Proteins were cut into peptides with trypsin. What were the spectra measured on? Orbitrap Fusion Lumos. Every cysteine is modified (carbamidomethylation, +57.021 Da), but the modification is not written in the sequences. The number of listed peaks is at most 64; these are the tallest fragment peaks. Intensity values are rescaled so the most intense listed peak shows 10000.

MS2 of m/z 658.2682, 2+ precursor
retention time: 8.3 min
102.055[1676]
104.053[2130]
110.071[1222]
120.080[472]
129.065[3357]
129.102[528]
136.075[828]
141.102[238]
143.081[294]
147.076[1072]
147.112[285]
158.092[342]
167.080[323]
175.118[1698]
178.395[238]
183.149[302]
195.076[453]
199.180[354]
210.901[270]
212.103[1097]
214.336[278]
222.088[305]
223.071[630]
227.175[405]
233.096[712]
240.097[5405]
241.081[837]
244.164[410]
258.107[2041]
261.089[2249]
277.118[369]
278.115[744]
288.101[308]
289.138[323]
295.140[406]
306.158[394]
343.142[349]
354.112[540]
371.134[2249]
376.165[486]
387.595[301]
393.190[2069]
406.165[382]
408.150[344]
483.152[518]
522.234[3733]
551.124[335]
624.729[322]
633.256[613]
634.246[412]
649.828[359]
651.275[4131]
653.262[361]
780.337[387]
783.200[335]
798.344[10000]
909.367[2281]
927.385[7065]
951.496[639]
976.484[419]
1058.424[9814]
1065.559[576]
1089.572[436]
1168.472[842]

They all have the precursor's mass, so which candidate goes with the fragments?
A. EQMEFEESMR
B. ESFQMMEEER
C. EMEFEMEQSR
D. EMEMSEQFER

A

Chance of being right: 99%
Labelled peaks: 102.06 (a1); 104.05 (Imm-M); 120.08 (Imm-F); 158.09 (y1-NH3); 175.12 (y1); 233.10 (int. ME-CO); 240.10 (b2-H2O); 241.08 (b2-NH3); 258.11 (b2); 261.09 (int. ME); 277.12 (int. EF); 306.16 (y2); 371.13 (b3-H2O); 376.17 (y3-NH3); 393.19 (y3); 522.23 (y4); 634.25 (y5-NH3); 651.28 (y5); 780.34 (y6-H2O); 798.34 (y6); 909.37 (y7-H2O); 927.39 (y7); 1058.42 (y8); 1168.47 (y9-H2O)